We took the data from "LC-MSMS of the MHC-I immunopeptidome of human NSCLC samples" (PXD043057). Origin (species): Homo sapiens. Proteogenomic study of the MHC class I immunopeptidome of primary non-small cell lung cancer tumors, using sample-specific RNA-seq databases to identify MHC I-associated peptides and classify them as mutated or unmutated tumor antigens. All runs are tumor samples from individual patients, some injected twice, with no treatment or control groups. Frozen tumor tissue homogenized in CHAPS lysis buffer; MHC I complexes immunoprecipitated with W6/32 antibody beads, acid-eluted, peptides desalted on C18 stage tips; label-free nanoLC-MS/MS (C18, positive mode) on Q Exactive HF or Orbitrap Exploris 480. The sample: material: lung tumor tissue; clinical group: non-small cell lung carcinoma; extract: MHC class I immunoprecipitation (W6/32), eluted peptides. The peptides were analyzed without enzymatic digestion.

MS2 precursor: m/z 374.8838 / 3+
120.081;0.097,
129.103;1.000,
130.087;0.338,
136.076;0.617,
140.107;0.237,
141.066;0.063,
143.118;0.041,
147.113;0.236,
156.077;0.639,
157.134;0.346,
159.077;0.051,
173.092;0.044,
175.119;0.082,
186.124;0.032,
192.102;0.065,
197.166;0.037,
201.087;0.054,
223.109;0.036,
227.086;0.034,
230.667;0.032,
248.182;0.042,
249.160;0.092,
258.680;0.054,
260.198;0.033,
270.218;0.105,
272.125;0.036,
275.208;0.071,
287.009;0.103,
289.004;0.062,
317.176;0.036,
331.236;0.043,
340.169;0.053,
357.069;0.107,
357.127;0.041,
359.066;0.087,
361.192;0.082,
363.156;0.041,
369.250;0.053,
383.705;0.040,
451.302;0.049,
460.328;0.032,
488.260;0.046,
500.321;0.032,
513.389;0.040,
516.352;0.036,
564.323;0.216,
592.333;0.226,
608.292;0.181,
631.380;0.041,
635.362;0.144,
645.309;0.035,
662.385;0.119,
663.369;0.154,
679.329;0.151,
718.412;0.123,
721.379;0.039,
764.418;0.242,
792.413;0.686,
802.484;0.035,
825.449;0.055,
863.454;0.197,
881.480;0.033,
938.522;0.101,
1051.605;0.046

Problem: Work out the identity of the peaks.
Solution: 147.11 (y1+), 260.20 (y2+), 331.24 (y3+), 938.52 (y8+), 1051.61 (y9+), 592.33 (b5+), 663.37 (b6+), 792.41 (b7+), 863.45 (b8+), 129.10 (y1-H2O+), 130.09 (y1-NH3+), 157.13 (a2+), 764.42 (a7+), 272.13 (int(AEA))

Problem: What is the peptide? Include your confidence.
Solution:
1. ALNRHAEALK (0.99)